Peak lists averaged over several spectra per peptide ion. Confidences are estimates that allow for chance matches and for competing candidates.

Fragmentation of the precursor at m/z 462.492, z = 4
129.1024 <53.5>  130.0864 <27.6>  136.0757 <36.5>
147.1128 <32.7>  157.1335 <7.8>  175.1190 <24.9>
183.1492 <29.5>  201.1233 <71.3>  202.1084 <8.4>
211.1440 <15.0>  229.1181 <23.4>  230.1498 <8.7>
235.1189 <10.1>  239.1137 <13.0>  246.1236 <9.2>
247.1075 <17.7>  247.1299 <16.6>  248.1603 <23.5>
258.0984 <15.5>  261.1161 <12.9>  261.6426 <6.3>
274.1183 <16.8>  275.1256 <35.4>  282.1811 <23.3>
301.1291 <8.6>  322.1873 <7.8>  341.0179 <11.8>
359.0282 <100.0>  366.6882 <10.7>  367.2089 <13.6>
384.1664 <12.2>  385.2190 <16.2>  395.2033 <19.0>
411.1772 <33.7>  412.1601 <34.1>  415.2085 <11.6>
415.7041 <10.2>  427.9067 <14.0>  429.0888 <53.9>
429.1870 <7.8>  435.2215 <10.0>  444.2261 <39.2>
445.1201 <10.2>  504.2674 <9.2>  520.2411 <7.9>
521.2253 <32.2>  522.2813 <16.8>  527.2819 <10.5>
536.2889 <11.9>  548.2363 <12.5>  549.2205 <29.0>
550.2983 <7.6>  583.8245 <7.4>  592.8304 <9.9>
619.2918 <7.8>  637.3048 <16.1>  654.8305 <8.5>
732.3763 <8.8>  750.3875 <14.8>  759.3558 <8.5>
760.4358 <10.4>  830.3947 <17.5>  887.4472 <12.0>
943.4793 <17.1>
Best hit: QYHHPLAIHLDHHTK
Confidence in the match: 99%
Chemical formula: C84H123N27O21; Calculated monoisotopic mass: 1845.9387 Da; Explained intensity: 70%; Backbone bonds with an ion: 11 of 14; Protein match: D-tagatose-1,6-bisphosphate aldolase subunit GatY (gatY, P0C8J6); Residues: 72-86; Species: Escherichia coli
Assignments: y1 +K at 147.11, y2 +T at 248.16, y3 +H at 385.22, y4 +H at 522.28, y4 2+ at 261.64, y5 +D at 637.30, y6 +L at 750.39, y7 +H at 887.45, y7 2+ at 444.23, y9 2+ +AI at 536.29, y10 2+ +L at 592.83, y11 3+ +P at 427.91, b3 +QYH at 429.19, y1-H2O at 129.10, y1-NH3 at 130.09, y2-H2O at 230.15, y3-H2O at 367.21, y4-H2O at 504.27, y5-H2O at 619.29, y6-H2O at 732.38, y7-H2O 2+ at 435.22, y9-H2O 2+ at 527.28, y10-H2O 2+ at 583.82, b2-H2O at 274.12, b3-H2O at 411.18, b3-NH3 at 412.16, b4-H2O at 548.24, b4-NH3 at 549.22, b6-NH3 at 759.36, b7-NH3 at 830.39, b7-H2O 2+ at 415.21, b7-NH3 2+ at 415.70, b8-NH3 at 943.48, b11-NH3 2+ at 654.83, internal PL-CO at 183.15, internal LD-CO at 201.12, internal PL at 211.14, internal LD at 229.12, internal HP at 235.12, internal HT at 239.11, internal HH-CO at 247.13, internal HH at 275.13, internal PLA at 282.18, internal YH at 301.13, internal AIH at 322.19, immonium Y at 136.08

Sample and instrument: Sampled organism(s): Escherichia coli. Peptide fragmentation: HCD.